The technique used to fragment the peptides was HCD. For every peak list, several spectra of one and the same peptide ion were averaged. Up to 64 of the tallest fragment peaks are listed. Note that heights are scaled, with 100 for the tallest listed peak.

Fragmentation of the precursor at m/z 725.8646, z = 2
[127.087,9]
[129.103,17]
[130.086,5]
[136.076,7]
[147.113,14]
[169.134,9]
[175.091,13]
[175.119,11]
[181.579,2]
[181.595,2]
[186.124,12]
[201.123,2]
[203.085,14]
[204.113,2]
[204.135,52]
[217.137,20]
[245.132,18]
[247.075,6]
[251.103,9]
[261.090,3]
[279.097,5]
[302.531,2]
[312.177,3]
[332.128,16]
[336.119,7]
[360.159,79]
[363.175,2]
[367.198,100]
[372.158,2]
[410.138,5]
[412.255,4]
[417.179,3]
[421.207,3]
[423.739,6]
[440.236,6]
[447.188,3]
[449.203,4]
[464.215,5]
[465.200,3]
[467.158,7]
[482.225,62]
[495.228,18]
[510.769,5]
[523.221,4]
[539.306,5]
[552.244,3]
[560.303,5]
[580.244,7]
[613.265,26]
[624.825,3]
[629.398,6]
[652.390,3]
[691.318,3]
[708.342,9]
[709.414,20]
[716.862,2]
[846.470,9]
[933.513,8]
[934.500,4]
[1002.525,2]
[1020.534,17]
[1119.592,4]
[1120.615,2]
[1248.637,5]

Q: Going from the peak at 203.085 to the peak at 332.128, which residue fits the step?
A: They sit 129.043 apart, and that matches glutamate (E) (residue mass 129.043).

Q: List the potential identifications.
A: AMEVSSHGLVQHR
Confidence in the match: firm, 99%

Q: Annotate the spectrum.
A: 175.091 a2; 175.119 y1; 203.085 b2; 312.177 y2; 332.128 b3; 360.159 int. MEV; 423.739 y7++; 440.236 y3; 447.188 int. MEVS; 510.769 y9++; 539.306 y4; 560.303 y10++; 624.825 y11++; 652.390 y5; 709.414 y6; 716.862 parent-H2O++; 846.470 y7; 1002.525 y9-H2O; 1020.534 y9; 1119.592 y10; 1248.637 y11

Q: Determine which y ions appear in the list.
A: y1, y2, y3, y4, y5, y6, y7, y9, y10 and y11.

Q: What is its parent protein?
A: UDP-N-acetylmuramoyl-L-alanyl-D-glutamate--2,6-diaminopimelate ligase (murE, P22188), residues 181 to 193.

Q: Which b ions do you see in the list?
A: b2 and b3.

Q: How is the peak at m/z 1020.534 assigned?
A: The annotation at m/z 1020.534 is y9, which stands for the last 9 residues (SSHGLVQHR), charge 1+.